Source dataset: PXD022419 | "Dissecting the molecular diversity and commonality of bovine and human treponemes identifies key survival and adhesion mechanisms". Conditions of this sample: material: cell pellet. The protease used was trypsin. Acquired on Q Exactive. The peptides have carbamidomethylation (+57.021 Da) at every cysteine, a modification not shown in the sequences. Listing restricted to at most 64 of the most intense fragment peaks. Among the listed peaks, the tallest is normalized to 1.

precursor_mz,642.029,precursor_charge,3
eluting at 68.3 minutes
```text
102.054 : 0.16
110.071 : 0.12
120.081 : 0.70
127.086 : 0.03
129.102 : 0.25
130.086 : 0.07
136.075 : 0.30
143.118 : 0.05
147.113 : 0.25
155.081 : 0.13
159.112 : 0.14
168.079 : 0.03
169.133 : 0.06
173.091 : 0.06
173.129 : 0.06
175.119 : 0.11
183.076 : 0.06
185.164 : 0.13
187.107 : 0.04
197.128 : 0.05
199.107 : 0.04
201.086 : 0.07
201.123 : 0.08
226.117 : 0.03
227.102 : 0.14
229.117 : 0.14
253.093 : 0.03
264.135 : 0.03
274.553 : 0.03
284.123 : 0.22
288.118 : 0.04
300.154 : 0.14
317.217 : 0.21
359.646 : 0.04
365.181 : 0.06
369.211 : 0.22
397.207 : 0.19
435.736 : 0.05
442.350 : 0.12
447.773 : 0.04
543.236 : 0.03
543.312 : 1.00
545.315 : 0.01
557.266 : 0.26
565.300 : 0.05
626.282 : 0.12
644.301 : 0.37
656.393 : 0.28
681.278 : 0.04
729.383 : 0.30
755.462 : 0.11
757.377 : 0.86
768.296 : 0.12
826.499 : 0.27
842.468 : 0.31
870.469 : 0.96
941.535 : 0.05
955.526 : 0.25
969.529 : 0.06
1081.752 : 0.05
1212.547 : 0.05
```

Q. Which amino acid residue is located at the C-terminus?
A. Lysine, symbol K.

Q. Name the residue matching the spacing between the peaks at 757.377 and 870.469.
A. The interval measures 113.092 and matches leucine or isoleucine (L/I), residue mass 113.084.

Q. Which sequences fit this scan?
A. RGEVDSLLVEAVLPEGIK
Reliability: very strong, 99%
Other candidates: nothing close

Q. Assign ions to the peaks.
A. y5 at 543.312, b8 at 870.469, b7 at 757.377, b6 at 644.301, a8 at 842.468, a7 at 729.383, y6 at 656.393, y8 at 826.499, b5 at 557.266, y1-H2O at 129.102, y1 at 147.113, internal-PEG at 284.123, y3 at 317.217, internal-LPEG at 397.207, immonium E at 102.054, internal-VEA at 300.154, y3^2 at 159.112, internal-PE at 227.102, internal-EV at 229.117, b6-H2O at 626.282, y7 at 755.462, internal-SL at 201.123, internal-EA at 201.086, y1-NH3 at 130.086, internal-SL-CO at 173.129, internal-EA-CO at 173.091, internal-EA-H2O at 183.076, b9 at 969.529, a9 at 941.535, b8^2 at 435.736, internal-PE-CO at 199.107

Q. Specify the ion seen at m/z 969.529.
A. m/z 969.529: b9, the first 9 residues (RGEVDSLLV), charge 1+.

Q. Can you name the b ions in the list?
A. b5, b6, b7, b8 and b9.

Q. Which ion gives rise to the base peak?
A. The peak at m/z 543.312 is y5: the last 5 residues (PEGIK), charge 1+.